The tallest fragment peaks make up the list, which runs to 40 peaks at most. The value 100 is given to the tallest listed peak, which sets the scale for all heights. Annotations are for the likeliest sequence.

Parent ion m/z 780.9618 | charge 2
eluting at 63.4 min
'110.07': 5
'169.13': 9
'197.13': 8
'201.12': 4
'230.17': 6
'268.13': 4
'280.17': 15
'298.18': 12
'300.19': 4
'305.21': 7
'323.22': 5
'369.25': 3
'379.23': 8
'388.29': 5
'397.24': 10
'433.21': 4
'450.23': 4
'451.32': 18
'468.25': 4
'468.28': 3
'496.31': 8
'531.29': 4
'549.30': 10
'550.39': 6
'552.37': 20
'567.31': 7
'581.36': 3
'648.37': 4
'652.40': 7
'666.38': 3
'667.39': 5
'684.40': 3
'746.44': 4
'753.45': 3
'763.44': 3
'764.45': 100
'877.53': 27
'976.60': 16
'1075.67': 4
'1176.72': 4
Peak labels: y1 at 451.32 | y2 at 552.37 | y3 at 667.39 | y4 at 764.45 | y5 at 877.53 | y6 at 976.60 | y7 at 1075.67 | y8 at 1176.72 | b7 at 684.40 | y4-H2O at 746.44 | b3-H2O at 268.13 | b5-H2O at 468.25 | b6-H2O at 567.31 | b7-H2O at 666.38 | int. PV-CO at 169.13 | int. PV at 197.13 | int. VT at 201.12 | int. TPV-H2O at 280.17 | int. TPV at 298.18 | int. VTV at 300.19 | int. PVTV at 397.24 | int. PVTVV at 496.31 | cleaved tag at 305.21
Sequences that fit:
  STPVTVVLPDTK(+304.21) (99%)
Mods: a TMTpro tag on K12; Elemental formula: C64[13C]7H122N14[15N]2O22; Theoretical neutral mass: 1559.9095 Da; Matched intensity: 79%; Bond coverage: 8 of 11; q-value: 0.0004; From protein: 116 kDa U5 small nuclear ribonucleoprotein component (Eftud2, F1LM66); Organism: Rattus norvegicus; Neutral mass: 1559.909 Da

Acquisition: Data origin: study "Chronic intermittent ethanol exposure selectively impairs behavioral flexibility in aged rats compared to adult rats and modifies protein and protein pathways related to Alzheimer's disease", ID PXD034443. Material from Rattus norvegicus was analysed. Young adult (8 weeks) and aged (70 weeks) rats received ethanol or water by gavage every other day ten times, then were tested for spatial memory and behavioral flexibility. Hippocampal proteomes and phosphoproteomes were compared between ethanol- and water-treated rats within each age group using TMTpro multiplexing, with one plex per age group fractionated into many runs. The digest was prepared with trypsin. These spectra were measured on Q Exactive HF.